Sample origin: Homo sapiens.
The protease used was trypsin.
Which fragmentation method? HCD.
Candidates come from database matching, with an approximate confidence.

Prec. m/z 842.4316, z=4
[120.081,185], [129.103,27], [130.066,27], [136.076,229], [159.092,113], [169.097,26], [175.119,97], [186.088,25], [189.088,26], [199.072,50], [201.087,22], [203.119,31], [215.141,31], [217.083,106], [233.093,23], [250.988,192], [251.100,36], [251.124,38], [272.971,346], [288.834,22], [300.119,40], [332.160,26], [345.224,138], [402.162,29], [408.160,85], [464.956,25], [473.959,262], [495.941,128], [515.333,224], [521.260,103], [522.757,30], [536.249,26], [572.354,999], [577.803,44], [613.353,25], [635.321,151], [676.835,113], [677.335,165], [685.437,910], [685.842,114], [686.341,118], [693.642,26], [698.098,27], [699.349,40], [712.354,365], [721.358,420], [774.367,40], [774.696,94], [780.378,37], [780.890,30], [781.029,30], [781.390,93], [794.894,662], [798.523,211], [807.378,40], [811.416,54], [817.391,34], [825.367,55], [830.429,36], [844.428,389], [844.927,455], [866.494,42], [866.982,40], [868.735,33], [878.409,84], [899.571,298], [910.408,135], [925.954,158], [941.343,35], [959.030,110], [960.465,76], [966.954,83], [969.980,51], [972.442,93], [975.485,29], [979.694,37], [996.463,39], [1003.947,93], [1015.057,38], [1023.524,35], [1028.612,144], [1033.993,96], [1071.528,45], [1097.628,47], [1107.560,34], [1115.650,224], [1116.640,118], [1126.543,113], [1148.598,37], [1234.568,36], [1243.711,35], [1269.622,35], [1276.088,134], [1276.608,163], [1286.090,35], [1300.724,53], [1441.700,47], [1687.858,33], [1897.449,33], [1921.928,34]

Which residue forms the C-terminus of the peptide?
Arginine, R.

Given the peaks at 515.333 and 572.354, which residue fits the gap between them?
For a gap of 57.021, the match is glycine (G), with residue mass 57.021.

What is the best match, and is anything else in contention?
AFLERGHTEIDTAFVYSEGQSETILGGLGLR
Est. probability: 0.99

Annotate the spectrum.
120.081 F immonium | 136.076 Y immonium | 175.119 y1 | 186.088 int. GQ | 189.088 int. DT-CO | 199.072 int. DT-H2O | 215.141 int. TI | 217.083 int. DT | 345.224 y3 | 402.162 int. SEGQ | 515.333 y5 | 521.260 b9++ | 572.354 y6 | 577.803 b10++ | 613.353 y12-H2O++ | 635.321 b11++ | 676.835 b12-H2O++ | 677.335 b12-NH3++ | 685.437 y7 | 685.842 b12++ | 686.341 b12++ isotope | 712.354 b13-H2O++ | 721.358 b13++ | 780.378 b21+++ | 794.894 b14++ | 798.523 y8 | 811.416 b7 | 844.428 b15++ | 844.927 b15++ isotope | 899.571 y9 | 925.954 b16++ | 960.465 b17-H2O++ | 1028.612 y10 | 1033.993 b18++ | 1097.628 y11-H2O | 1115.650 y11 | 1126.543 b20++ | 1234.568 b22++ | 1243.711 y12 | 1269.622 b11 | 1276.088 b23-H2O++ | 1276.608 b23-NH3++ | 1300.724 y13 | 1441.700 b13 | 1687.858 b15